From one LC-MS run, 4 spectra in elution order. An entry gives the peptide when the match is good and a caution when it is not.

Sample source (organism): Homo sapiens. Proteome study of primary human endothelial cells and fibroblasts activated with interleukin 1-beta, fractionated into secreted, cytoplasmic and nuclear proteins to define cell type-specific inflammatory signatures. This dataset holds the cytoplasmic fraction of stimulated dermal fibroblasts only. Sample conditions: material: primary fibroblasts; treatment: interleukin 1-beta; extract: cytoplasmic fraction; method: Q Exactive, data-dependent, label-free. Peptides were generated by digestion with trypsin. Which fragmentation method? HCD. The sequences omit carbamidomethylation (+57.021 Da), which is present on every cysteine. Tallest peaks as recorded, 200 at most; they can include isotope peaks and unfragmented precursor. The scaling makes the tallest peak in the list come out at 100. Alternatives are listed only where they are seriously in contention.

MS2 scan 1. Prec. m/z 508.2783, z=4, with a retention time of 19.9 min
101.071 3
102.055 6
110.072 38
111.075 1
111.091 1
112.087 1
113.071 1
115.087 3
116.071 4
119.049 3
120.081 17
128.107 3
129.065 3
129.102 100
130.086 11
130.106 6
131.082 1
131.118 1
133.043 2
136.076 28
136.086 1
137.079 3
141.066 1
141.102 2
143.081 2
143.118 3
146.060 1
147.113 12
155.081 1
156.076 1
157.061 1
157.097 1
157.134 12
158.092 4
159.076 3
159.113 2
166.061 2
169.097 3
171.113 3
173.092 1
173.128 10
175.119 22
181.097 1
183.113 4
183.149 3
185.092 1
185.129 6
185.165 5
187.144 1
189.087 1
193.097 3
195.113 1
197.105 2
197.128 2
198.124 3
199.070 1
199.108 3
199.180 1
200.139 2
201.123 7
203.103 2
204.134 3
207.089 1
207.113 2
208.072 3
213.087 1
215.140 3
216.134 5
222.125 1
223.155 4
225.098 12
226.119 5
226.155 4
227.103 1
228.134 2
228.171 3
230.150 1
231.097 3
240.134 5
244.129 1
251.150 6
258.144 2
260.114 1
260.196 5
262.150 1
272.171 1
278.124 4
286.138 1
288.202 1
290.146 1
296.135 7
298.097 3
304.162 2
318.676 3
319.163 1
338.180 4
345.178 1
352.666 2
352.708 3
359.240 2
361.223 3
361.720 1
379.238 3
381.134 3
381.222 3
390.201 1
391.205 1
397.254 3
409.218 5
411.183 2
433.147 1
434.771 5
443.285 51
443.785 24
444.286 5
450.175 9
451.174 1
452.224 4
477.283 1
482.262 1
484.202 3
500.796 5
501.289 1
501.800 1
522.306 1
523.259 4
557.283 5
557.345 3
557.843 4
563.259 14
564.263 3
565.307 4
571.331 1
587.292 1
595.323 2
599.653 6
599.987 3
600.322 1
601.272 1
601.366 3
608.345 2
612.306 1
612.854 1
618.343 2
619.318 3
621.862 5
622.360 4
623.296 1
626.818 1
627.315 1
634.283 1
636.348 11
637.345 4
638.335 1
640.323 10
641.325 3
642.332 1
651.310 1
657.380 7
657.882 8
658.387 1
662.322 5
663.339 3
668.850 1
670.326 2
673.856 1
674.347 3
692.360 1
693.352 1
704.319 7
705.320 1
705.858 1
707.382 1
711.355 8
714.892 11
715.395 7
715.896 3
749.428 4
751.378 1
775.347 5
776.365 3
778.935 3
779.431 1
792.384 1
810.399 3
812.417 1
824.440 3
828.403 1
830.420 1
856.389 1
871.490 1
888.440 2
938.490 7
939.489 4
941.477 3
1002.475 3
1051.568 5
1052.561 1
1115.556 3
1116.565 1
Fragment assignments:
ion	m/z
y7^2	443.285
y7^2 M+1	443.785
y1	175.119
y12^2	714.892
y11^2 M+1	657.882
y11^2	657.380
y12^2 M+1	715.395
imm(E)	102.055
y8^2	500.796
y7^2 M+2	444.286
y7-NH3^2	434.771
b2	216.134
y10^2	621.862
y1-NH3	158.092
y9^2 M+1	557.843
y10^2 M+1	622.360
y9^2	557.345
y12^2 M+2	715.896
y5	601.366
b2-NH3	199.108
y6^2	379.238
b2-H2O	198.124
y13^2	778.935
y3	359.240
imm(R-NH3)	112.087
b3	345.178
b3^2	173.092
y10-H2O^2	612.854
y13^2 M+1	779.431
y11^2 M+2	658.387
y2	288.202
Likeliest peptide: SKEEKDAELDKRIEALR - 98%
Order not fixed by the main ion series: S1-K2, I13-E14

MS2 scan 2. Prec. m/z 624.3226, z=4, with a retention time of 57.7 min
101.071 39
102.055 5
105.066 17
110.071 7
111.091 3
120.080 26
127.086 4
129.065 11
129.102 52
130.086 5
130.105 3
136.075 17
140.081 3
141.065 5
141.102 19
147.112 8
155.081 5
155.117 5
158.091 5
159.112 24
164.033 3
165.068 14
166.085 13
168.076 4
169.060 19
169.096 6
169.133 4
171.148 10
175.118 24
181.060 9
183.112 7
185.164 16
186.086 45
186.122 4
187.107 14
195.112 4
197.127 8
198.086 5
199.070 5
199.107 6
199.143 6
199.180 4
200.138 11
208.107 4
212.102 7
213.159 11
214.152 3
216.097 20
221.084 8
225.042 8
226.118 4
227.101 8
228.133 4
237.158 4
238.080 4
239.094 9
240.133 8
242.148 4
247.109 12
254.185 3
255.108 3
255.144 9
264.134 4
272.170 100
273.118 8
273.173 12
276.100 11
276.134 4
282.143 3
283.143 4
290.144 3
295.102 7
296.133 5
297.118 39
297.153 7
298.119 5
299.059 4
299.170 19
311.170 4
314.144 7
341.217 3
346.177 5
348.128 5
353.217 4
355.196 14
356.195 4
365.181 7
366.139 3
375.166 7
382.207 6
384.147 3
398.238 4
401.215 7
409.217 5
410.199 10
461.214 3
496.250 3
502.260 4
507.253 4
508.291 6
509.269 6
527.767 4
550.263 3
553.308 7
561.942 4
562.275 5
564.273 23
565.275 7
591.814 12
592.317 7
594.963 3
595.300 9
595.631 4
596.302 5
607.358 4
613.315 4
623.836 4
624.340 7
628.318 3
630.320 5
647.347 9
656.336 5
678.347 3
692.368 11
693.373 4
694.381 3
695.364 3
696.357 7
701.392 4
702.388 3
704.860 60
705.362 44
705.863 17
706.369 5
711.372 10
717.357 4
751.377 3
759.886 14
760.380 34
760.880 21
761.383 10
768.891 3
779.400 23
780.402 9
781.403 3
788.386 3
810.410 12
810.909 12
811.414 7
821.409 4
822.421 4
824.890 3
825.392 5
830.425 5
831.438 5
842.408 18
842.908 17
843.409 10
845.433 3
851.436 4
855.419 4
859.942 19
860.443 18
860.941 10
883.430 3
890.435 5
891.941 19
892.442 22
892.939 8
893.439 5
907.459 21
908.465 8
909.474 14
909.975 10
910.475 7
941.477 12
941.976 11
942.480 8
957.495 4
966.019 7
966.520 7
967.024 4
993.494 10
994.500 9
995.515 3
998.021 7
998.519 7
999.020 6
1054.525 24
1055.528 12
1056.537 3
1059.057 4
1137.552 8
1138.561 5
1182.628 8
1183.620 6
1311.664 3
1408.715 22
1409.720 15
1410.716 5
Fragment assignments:
ion	m/z
y2	272.170
y11^2	704.860
int(QG)	186.086
y11^2 M+1	705.362
imm(Q)	101.071
y12-NH3^2	760.380
imm(F)	120.080
y8	1054.525
a2	159.112
y1	175.118
y6	779.400
y4	564.273
y11	1408.715
y14^2 M+1	892.442
y7	907.459
y12-NH3^2 M+1	760.880
int(SQ)	216.097
y14^2	891.941
y14-CH4SO^2	859.942
int(GQL)	299.170
y13^2	842.408
y14-CH4SO^2 M+1	860.443
y11^2 M+2	705.863
y13^2 M+1	842.908
imm(Y)	136.075
int(LV-CO)	185.164
y11 M+1	1409.720
y12-H2O^2	759.886
int(PEK)	355.196
b2	187.107
y15-CH4SO^2	909.474
int(VM[+15.9949])	247.109
y2 M+1	273.173
y13-CH4SO^2	810.410
y8 M+1	1055.528
y9^2	591.814
y13-CH4SO^2 M+1	810.909
y15^2	941.477
int(LV)	213.159
int(M[+15.9949]Q)	276.100
y15^2 M+1	941.976
y5	692.368
y13^2 M+2	843.409
y15-CH4SO^2 M+1	909.975
int(VV-CO)	171.148
y12-NH3^2 M+2	761.383
y14-CH4SO^2 M+2	860.941
y2-NH3	255.144
y6 M+1	780.402
y14^2 M+2	892.939
y15^2 M+2	942.480
y7 M+1	908.465
int(PE)	227.101
y9	1182.628
int(SQG)	273.118
b3-H2O	297.153
y16-CH4SO^2 M+1	966.520
y16^2	998.021
y15-CH4SO^2 M+2	910.475
y13-CH4SO^2 M+2	811.414
int(VM[+15.9949]Q)	375.166
int(QGQ)	314.144
y16-CH4SO^2	966.019
y16^2 M+1	998.519
y9^2 M+1	592.317
y3	401.215
y4 M+1	565.275
b2-H2O	169.096
int(VV)	199.143
int(PE-CO)	199.107
y16^2 M+2	999.020
y11 M+2	1410.716
y11^2 M+3	706.369
imm(E)	102.055
int(PEKFQ)	630.320
y14^2 M+3	893.439
int(VVM[+15.9949])	346.177
y13^3 M+1	562.275
y7-NH3	890.435
y10^2	656.336
y1-NH3	158.091
int(SQ-H2O)	198.086
y5 M+1	693.373
int(GQLV)	398.238
int(QL)	242.148
y16-CH4SO^2 M+2	967.024
int(PEKF)	502.260
int(FQ)	276.134
b17-NH3^2	957.495
y13^3	561.942
int(PEKFQS)	717.357
int(QSKY)	507.253
int(QP)	226.118
y8^2	527.767
y5 M+2	694.381
int(QL-CO)	214.152
int(SQG-H2O)	255.108
y12^2	768.891
y8 M+2	1056.537
int(QLV)	341.217
y14^3	594.963
b7-NH3	695.364
y6 M+2	781.403
y14-NH3^2	883.430
y10	1311.664
Likeliest peptide: VSQGQLVVM[+15.9949]QPEKFQSKYEPR - 99%
Order not fixed by the main ion series: V1-S2, Q3-Q5

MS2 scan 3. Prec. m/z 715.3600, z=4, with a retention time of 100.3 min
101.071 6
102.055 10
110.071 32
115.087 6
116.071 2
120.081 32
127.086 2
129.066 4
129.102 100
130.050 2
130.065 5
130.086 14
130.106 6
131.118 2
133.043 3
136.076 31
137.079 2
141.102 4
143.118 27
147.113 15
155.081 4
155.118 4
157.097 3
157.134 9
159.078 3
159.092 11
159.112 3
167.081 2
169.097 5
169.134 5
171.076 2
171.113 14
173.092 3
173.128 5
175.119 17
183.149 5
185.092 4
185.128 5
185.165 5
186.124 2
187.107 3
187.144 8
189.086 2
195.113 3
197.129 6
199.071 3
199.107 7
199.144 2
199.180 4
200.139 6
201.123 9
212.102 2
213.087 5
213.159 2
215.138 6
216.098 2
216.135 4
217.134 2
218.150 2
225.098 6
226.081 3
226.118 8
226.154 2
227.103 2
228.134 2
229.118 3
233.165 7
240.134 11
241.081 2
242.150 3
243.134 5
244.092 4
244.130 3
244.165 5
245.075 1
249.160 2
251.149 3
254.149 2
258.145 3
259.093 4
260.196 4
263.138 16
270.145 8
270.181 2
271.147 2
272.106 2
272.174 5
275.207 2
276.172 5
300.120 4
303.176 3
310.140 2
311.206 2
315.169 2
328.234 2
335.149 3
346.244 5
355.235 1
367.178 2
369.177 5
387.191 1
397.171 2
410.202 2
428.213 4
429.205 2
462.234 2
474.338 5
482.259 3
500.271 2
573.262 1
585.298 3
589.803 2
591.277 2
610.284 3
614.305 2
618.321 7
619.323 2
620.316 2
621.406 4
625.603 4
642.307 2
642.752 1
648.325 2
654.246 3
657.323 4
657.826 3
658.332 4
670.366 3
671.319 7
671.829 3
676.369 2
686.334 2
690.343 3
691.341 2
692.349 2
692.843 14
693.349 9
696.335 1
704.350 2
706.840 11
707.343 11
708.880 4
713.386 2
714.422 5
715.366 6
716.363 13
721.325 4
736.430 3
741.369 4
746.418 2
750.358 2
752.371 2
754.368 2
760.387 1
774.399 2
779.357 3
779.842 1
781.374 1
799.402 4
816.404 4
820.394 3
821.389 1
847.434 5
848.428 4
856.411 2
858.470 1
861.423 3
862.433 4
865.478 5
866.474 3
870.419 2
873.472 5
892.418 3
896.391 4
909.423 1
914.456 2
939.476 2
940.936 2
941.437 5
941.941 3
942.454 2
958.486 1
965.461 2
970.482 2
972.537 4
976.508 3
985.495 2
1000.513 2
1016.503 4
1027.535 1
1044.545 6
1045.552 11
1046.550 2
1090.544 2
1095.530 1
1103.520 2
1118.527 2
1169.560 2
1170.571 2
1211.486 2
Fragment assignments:
ion	m/z
y1-H2O	129.102
imm(F)	120.081
imm(H)	110.071
a2	143.118
y1	147.113
b2	171.113
y1-NH3	130.086
imm(W)	159.092
imm(E)	102.055
b5-H2O^2	270.145
imm(Q)	101.071
y7	865.478
y3	346.244
y4	474.338
y5	621.406
y14^2	816.404
b6	670.366
y6	736.430
y7 M+1	866.474
y2	275.207
y5^2	311.206
y12^2	704.350
y3-H2O	328.234
int(EEKI)	500.271
b16^2	940.936
int(DFKA)	462.234
b8	985.495
b13-H2O^2	781.374
Likeliest peptide: AVEEKIEWLESHQDADIEDFKAKK - 90%
Order not fixed by the main ion series: A1-V2, E3-I6, E7-W8, L9-E10, S11-H12, Q13-D16

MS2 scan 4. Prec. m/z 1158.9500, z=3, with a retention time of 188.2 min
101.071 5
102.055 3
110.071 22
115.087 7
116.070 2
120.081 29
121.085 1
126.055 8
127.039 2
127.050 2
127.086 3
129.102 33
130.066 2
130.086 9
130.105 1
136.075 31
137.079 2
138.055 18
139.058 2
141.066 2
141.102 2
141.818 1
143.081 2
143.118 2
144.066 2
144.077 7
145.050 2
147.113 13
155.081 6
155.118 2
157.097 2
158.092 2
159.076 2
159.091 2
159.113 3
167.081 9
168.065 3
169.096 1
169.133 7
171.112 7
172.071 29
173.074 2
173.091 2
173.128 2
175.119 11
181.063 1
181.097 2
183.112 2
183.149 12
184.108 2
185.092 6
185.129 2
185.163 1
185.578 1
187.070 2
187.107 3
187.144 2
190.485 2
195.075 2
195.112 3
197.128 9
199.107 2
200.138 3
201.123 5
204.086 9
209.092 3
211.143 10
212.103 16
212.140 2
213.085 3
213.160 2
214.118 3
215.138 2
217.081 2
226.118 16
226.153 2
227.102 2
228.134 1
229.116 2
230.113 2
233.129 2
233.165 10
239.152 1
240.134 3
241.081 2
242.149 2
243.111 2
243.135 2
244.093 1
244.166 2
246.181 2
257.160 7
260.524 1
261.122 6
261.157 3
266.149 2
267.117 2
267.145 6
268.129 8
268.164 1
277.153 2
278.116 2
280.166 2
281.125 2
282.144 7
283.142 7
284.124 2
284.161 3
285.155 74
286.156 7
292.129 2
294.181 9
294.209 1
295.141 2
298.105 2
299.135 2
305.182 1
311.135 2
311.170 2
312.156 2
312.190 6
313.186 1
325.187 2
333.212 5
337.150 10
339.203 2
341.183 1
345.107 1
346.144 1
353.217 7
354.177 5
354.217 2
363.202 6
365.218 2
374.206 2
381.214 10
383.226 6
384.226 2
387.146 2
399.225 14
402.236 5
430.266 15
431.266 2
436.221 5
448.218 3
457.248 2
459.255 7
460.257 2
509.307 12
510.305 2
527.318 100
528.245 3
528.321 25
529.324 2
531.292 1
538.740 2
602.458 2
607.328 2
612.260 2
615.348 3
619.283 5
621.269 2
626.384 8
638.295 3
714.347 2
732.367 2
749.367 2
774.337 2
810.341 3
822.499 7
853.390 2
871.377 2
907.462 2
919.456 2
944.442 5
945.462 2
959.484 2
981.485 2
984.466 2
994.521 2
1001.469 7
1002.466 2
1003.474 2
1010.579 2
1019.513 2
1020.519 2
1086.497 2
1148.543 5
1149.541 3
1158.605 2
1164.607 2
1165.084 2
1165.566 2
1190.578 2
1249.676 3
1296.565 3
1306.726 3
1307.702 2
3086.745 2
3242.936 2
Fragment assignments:
ion	m/z
y5	527.318
b3	285.155
y1-H2O	129.102
imm(Y)	136.075
b2	172.071
imm(F)	120.081
y5 M+1	528.321
int(QP)	226.118
y4	430.266
y1	147.113
y5-H2O	509.307
int(PL-CO)	183.149
int(VPPS)	381.214
int(PL)	211.143
int(SP-H2O)	167.081
int(PV)	197.128
int(VPP)	294.181
y1-NH3	130.086
b3-NH3	268.129
y6	626.384
int(PV-CO)	169.133
a2	144.077
a3	257.160
b3 M+1	286.156
int(GI)	171.112
int(PPS)	282.144
int(SP)	185.092
int(TA-H2O)	155.081
int(YP)	261.122
int(PLTA)	383.226
int(PLT)	312.190
b3-H2O	267.145
imm(Q)	101.071
int(QPQ)	354.177
y3	333.212
int(VT)	201.123
b4	448.218
imm(E)	102.055
int(SV-CO)	159.113
int(PP)	195.112
int(SV)	187.107
b5-NH3	528.245
int(SPV)	284.161
imm(Y) M+1	137.079
int(YP-CO)	233.129
int(PQ[+0.9840]-CO)	199.107
int(VT-CO)	173.128
int(LT)	215.138
y2	246.181
int(SP-CO)	157.097
b2 M+1	173.074
y21^2	1164.607
int(VT-H2O)	183.112
y10	1010.579
int(GI-CO)	143.118
int(EV)	229.116
int(TA)	173.091
int(PLTA) M+1	384.226
int(SPV-H2O)	266.149
y4 M+1	431.266
int(PQQEE)	612.260
int(PQ[+0.9840])	227.102
int(IY)	277.153
y5 M+2	529.324
int(LT-CO)	187.144
int(IYP)	374.206
y1-H2O M+1	130.105
y6-NH3^2	305.182
int(SV-H2O)	169.096
int(GLP)	268.164
imm(F) M+1	121.085
Likeliest peptide: NGIYPLTAFGLPRPQ[+0.9840]QPQQEEVTSPVVPPSVK - 25%; else NGIYPLTAFGLPRPQQPQ[+0.9840]QEEVTSPVVPPSVK - 25%; else NGIYPLTAFGLPRPQQPQQ[+0.9840]EEVTSPVVPPSVK - 20%; else NGIYPLTAFGLPRPQQ[+0.9840]PQQEEVTSPVVPPSVK - 15%
The fragments leave the site open.